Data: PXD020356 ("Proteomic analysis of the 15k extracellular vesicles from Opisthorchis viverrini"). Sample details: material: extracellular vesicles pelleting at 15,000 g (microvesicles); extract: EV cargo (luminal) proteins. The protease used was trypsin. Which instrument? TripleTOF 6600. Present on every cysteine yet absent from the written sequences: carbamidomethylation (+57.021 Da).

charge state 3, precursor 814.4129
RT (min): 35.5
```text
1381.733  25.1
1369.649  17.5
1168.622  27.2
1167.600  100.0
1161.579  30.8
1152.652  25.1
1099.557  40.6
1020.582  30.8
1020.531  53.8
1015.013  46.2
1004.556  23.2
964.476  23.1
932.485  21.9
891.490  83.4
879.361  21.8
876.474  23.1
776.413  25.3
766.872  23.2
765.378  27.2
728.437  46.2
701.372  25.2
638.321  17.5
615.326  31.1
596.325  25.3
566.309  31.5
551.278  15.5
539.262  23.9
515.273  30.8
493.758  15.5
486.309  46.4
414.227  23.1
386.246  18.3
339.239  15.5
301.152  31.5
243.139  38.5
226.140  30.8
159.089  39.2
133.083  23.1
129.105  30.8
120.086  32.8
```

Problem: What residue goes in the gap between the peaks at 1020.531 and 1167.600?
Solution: Subtraction gives 147.069, which matches the residue mass of phenylalanine (F) (147.068).

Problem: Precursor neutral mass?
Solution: In daltons, 2440.217, from (m/z − 1.00728) × 3.

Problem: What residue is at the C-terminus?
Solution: Residue: lysine (K).

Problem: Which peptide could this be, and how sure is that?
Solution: DKGITWTEETLFEYLENPKK
Conf.: very strong

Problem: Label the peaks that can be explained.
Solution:
1167.600: y9
891.490: y7
1020.531: y8
486.309: y4
728.437: y6
1099.557: y18(2+)
159.089: imm. W
301.152: b3
515.273: b5
701.372: b6
1381.733: y11
766.872: b13-H2O(2+)
414.227: b4

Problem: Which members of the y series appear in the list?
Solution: y4, y6, y7, y8, y9, y11 and y18.

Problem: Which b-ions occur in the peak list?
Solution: b3, b4, b5 and b6.

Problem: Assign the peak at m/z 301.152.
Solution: m/z 301.152 represents b3, namely the first 3 residues (DKG), charge 1+.